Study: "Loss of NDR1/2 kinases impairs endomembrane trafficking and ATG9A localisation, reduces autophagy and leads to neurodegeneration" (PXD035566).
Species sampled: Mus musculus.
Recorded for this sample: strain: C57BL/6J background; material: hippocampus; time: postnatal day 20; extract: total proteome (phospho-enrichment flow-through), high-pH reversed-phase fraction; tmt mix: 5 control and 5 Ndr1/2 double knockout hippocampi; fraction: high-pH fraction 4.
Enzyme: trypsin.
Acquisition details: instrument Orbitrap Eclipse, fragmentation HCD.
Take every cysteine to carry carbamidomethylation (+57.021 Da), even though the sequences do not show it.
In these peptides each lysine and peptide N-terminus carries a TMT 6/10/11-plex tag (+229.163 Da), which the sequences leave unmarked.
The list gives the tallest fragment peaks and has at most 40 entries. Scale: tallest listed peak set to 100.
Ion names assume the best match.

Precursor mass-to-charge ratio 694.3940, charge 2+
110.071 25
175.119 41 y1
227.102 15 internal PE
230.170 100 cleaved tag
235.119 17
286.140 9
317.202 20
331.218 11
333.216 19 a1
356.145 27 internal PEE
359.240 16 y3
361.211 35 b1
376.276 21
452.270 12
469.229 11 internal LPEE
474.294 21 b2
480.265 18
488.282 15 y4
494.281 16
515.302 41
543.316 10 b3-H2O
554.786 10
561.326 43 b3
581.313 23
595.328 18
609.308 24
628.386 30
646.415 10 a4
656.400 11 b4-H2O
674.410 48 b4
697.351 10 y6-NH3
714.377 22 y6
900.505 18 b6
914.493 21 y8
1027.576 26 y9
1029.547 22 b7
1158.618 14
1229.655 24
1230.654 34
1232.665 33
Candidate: MLSLPEELAR [99%]
Mods: only the fixed ones
Formula: C58[13C]4H107N14[15N]O18S
Theoretical neutral mass: 1386.7744 Da
Precursor mass error: -0.7 ppm
Intensity explained: 57%
Backbone bonds with an ion: 7 of 9
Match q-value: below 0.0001
Precursor neutral mass: 1386.773 Da
Order not fixed by the main ion series: P5-E6, L8-A9